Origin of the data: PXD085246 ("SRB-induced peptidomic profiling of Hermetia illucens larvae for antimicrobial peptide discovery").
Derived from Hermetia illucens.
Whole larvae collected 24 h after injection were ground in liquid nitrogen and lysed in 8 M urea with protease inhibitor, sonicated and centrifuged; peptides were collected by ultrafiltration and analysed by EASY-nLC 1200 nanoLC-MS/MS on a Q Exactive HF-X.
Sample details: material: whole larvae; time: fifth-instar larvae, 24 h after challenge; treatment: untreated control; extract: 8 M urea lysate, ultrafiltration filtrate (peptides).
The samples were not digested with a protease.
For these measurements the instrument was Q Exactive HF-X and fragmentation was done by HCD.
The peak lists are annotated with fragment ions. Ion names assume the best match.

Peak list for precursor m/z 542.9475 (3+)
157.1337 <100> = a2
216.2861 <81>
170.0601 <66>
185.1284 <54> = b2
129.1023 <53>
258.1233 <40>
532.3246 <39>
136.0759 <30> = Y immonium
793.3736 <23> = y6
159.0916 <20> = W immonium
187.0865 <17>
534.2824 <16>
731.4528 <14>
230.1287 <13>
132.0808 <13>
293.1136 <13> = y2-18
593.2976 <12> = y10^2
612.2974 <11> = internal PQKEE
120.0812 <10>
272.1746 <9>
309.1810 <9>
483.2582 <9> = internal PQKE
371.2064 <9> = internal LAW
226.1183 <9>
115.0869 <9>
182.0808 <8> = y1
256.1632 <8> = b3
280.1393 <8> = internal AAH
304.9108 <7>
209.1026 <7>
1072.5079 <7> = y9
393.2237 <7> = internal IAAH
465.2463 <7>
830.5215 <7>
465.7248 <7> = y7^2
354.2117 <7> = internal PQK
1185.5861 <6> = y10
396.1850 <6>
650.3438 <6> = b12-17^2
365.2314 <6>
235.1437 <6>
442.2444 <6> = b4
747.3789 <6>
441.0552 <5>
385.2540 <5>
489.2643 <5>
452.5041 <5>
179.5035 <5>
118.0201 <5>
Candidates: {"ALAWIAAHPQKEEY": "secure, 99%"}
Modifications: none
Elemental formula: C76H111N19O21
Precursor error: +0.3 ppm
Share of listed intensity explained: 42%
Backbone bonds with an ion: 7 of 13
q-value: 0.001
Protein match: Pupal cuticle protein Edg-78E (HERILL_LOCUS13156, A0A7R8V1D0)
Position in protein: 111-124
Neutral mass: 1625.821 Da